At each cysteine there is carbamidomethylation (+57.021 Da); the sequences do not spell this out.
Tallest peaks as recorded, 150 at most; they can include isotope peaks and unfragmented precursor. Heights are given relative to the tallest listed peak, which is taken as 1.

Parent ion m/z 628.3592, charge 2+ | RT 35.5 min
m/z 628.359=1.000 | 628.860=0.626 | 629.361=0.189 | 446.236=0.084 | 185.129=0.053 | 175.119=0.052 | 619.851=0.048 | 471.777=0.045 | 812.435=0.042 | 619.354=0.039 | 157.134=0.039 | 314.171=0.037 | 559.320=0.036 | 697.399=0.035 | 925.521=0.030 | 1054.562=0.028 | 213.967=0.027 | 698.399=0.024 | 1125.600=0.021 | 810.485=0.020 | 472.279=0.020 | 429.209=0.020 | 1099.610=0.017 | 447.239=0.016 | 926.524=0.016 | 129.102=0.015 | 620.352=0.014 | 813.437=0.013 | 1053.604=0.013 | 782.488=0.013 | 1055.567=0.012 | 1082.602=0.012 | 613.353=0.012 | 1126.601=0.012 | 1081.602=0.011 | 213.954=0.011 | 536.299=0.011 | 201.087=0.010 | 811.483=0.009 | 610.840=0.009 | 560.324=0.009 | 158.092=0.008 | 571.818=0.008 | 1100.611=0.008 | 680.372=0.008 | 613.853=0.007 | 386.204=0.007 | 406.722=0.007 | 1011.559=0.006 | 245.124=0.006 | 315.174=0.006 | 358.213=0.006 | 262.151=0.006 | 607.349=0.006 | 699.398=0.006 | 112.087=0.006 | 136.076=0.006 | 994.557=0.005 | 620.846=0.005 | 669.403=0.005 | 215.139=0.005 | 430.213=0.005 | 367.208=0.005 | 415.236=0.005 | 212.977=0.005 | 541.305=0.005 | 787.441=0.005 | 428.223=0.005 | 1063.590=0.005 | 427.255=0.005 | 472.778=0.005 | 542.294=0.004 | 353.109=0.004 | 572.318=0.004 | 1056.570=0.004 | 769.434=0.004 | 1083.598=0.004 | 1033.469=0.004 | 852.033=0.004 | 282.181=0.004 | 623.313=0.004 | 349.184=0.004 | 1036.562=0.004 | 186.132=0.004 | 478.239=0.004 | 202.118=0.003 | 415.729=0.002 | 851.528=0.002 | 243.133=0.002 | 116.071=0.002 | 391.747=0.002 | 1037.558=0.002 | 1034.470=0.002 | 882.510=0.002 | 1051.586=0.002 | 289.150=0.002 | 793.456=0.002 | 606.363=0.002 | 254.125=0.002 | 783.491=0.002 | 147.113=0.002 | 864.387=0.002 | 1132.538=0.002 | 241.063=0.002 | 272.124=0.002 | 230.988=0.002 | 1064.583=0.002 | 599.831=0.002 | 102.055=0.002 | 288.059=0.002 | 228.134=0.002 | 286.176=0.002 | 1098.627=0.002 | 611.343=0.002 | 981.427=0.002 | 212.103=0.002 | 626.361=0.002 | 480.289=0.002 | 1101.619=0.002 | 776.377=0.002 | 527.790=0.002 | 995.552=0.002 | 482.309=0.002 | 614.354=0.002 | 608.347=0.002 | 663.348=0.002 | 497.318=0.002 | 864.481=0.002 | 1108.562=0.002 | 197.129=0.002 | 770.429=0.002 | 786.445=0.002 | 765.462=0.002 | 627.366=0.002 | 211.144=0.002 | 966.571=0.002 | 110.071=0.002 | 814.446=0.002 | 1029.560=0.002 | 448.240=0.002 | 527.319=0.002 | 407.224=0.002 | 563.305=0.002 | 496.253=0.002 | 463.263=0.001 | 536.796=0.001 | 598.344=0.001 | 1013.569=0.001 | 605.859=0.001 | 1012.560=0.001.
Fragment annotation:
ion	m/z
y1 +R	175.119
y2 +S	262.151
y3 +S	349.184
y4 +P	446.236
y5 +I	559.320
y6 2+ +R	358.213
y7 2+ +N	415.236
y8 2+ +L	471.777
y9 2+ +E	536.299
y10 2+ +A	571.818
b2 +LA	185.129
b3 +E	314.171
b4 +L	427.255
b6 +NR	697.399
b7 +I	810.485
b10 +PSS	1081.602
y1-NH3	158.092
y2-NH3	245.124
y4-H2O	428.223
y4-NH3	429.209
y5-NH3	542.294
y7-NH3	812.435
y7-NH3 2+	406.722
y8-NH3	925.521
y8-NH3 2+	463.263
y9-NH3	1054.562
y9-NH3 2+	527.790
y10-NH3	1125.600
y10-NH3 2+	563.305
b6-NH3	680.372
b7-NH3	793.456
b10-H2O	1063.590
a2	157.134
a3	286.176
a6	669.403
a7	782.488
a10	1053.604
precursor-H2O 2+	619.354
precursor-NH3 2+	619.851
precursor 2+	628.359
AE internal	201.087
IP internal	211.144
EL-CO internal	215.139
LN internal	228.134
EL internal	243.133
PSS internal	272.124
LNRI internal	497.318
imm. E	102.055
imm. R-NH3	112.087
b2 13C	186.132
b3 13C	315.174
y7-NH3 2+ 13C	407.224
y4-NH3 13C	430.213
y4 13C	447.239
y4 13C2	448.240
y8 2+ 13C	472.279
y8 2+ 13C2	472.778
y9 2+ 13C	536.796
y5 13C	560.324
y10 2+ 13C	572.318
precursor-NH3 2+ 13C	620.352
precursor 2+ 13C	628.860
precursor 2+ 13C2	629.361
b6 13C	698.399
b6 13C2	699.398
a7 13C	783.491
b7 13C	811.483
y7-NH3 13C	813.437
y7-NH3 13C2	814.446
y8-NH3 13C	926.524
y9-NH3 13C	1055.567
y9-NH3 13C2	1056.570
b10 13C	1082.602
b10 13C2	1083.598
y10-NH3 13C	1126.601
Matches:
- LAELNRIPSSR, 0.99
Elemental formula: C53H94N18O17; Mass error: -0.5 ppm; Share of listed intensity explained: 91%; Cleavages seen: 10 of 10; Source protein: Ribosomal oxygenase 1 (RIOX1, Q9H6W3); Species: Homo sapiens; Measured neutral mass: 1254.704 Da; Termini: one end was not made by the enzyme; Order not fixed by the main ion series: none

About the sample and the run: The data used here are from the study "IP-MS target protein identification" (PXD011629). The protease here was trypsin. Tandem mass spectra were obtained by HCD.